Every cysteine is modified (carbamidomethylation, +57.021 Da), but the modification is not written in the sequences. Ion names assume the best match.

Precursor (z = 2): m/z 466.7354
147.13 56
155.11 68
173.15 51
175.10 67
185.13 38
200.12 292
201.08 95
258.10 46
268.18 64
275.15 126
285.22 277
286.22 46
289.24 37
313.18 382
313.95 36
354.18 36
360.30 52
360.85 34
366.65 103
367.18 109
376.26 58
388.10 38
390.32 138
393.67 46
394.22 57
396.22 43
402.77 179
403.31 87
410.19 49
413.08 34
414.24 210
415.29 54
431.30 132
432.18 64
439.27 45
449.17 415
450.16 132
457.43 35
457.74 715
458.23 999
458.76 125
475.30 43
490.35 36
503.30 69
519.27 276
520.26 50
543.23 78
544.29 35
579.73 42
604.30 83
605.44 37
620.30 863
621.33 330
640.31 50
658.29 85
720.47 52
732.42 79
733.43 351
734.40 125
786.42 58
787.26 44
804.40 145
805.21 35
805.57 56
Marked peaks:
m/z 147.13: y1 +K
m/z 275.15: y2 +Q
m/z 390.32: y3 +D
m/z 519.27: y4 +E
m/z 620.30: y5 +T
m/z 733.43: y6 +L
m/z 367.18: y6(2+)
m/z 804.40: y7 +A
m/z 402.77: y7(2+)
m/z 200.12: b3 +GAA
m/z 313.18: b4 +L
m/z 414.24: b5 +T
m/z 543.23: b6 +E
m/z 658.29: b7 +D
m/z 396.22: b5-H2O
m/z 640.31: b7-H2O
m/z 285.22: a4
m/z 458.23: precursor-H2O(2+)
m/z 415.29: b5+i
m/z 520.26: y4+i
m/z 544.29: b6+i
m/z 621.33: y5+i
m/z 734.40: y6+i
m/z 805.21: y7+i
Best match: GAALTEDQK, 99%
Modifications: none; Molecular formula: C38H65N11O16; Calculated monoisotopic mass: 931.4611 Da; Precursor error: -5.2 ppm; Intensity explained: 61%; Bond coverage: 7 of 8; Neutral mass: 931.456 Da

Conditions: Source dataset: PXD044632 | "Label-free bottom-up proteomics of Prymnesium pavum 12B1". The biological material was derived from Prymnesium parvum. Experimental condition: strain: 12B1; material: lyophilized cell pellet; extract: tryptic peptides (urea/SDS lysate). Cleaved with trypsin. Instrument and fragmentation method: Orbitrap Fusion, CID. MS2 resolution: low (0.5 m/z tolerance).